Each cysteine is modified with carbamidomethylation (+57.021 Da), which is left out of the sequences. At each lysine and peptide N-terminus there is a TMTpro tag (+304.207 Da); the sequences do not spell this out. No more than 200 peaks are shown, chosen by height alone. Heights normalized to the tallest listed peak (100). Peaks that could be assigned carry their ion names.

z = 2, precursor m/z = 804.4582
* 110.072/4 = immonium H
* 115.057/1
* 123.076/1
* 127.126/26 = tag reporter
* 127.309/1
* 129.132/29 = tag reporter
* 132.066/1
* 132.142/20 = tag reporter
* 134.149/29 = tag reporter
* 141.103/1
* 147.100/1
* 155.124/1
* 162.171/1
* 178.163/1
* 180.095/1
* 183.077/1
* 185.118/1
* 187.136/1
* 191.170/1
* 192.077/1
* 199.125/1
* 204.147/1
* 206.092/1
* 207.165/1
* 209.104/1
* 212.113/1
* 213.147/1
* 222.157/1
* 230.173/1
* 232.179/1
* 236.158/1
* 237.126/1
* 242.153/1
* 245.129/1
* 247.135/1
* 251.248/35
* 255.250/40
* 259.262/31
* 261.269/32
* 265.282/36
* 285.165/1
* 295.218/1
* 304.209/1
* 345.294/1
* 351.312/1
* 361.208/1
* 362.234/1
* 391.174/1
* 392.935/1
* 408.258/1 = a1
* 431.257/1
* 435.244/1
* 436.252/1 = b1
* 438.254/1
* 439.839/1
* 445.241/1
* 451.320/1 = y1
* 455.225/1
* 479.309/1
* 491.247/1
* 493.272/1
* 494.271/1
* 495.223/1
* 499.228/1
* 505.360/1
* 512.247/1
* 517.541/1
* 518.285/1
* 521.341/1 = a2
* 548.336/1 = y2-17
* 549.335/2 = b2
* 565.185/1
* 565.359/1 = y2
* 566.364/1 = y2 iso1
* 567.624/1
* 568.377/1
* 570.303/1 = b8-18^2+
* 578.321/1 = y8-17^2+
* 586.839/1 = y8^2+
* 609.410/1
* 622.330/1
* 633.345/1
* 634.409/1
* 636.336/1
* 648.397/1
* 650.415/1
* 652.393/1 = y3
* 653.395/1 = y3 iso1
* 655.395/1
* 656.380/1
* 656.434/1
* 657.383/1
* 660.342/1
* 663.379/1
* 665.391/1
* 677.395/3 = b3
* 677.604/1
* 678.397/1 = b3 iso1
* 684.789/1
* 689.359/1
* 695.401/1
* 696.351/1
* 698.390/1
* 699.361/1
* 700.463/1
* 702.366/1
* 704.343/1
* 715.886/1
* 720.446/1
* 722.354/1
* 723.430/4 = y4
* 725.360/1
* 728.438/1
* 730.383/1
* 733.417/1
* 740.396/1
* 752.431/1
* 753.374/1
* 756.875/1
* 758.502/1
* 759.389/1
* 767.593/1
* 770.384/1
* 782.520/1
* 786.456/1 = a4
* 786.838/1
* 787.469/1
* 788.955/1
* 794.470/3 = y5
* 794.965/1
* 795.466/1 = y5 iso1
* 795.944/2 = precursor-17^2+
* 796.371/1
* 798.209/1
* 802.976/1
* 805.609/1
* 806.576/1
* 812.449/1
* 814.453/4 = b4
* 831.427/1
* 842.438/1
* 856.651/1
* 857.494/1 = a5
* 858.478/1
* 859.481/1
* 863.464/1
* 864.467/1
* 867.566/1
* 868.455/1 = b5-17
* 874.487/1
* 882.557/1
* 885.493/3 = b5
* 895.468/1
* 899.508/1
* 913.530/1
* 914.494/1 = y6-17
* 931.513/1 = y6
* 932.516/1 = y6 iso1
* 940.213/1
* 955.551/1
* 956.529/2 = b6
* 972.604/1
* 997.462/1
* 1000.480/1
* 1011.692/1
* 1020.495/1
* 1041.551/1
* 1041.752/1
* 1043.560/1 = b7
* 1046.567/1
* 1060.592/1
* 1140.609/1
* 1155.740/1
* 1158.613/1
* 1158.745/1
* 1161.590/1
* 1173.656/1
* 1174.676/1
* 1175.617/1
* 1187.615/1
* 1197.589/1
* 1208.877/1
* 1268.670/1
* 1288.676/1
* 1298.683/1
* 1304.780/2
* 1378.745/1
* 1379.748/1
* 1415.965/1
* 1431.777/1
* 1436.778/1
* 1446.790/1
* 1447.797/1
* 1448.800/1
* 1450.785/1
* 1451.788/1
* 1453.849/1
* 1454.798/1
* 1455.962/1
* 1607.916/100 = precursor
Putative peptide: MLQHAASNK
Match confidence: 0.90
PTMs: only the fixed ones
Molecular formula: C57[13C]14H120N16[15N]4O19S
Calculated mass: 1606.9110 Da
Precursor error: -5.7 ppm
Intensity explained: 53%

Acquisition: Derived from Cricetulus griseus. The sample: run type: fraction series; strain: CHO-K1 GS; material: cells; extract: tryptic peptides, high pH reversed-phase fraction; fraction: fraction 4. Protein cleavage by trypsin. Spectra from timsTOF Pro.